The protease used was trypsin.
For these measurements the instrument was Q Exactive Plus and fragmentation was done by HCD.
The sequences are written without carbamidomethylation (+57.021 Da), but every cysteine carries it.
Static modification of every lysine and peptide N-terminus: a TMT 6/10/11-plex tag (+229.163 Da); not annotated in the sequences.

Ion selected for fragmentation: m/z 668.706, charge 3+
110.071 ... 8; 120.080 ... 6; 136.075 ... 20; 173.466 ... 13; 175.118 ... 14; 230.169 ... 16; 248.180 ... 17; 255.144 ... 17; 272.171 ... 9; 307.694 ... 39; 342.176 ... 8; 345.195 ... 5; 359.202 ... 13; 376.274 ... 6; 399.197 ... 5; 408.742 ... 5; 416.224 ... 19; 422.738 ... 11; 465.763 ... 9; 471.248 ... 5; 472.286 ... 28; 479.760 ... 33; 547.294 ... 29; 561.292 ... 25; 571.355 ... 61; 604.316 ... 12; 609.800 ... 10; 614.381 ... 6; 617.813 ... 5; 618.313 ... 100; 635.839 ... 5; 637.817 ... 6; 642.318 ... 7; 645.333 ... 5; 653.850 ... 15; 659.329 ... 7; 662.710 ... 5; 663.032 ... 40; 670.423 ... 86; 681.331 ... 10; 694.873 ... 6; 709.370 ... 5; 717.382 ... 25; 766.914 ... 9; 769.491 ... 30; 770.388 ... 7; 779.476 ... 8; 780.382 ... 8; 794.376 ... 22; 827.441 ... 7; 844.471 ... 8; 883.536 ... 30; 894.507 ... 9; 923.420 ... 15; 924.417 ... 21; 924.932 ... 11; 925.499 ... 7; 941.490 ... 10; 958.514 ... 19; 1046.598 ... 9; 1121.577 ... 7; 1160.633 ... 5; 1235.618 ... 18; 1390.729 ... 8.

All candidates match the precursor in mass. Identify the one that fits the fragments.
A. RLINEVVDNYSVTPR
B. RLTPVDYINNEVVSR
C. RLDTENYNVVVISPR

C, i.e. RLDTENYNVVVISPR. How many b and y ions does each candidate match? 4 for A, 3 for B and 23 for C.

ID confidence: confident, 99%
Annotated peaks:
- Imm-Y, 136.075
- y1, 175.118
- cleaved tag, 230.169
- y2-NH3, 255.144
- y2, 272.171
- b3++, 307.694
- y3-NH3, 342.176
- y3, 359.202
- b5++, 422.738
- b6-NH3++, 471.248
- y4, 472.286
- b6++, 479.760
- b7++, 561.292
- y5, 571.355
- b8-NH3++, 609.800
- b3, 614.381
- b8++, 618.313
- b9-NH3++, 659.329
- prec-NH3+++, 663.032
- y6, 670.423
- b10++, 717.382
- b11++, 766.914
- y7, 769.491
- b5-NH3, 827.441
- b5, 844.471
- y8, 883.536
- b6-NH3, 941.490
- b6, 958.514
- y9, 1046.598
- b7, 1121.577
- y10, 1160.633
- b8, 1235.618
- y12, 1390.729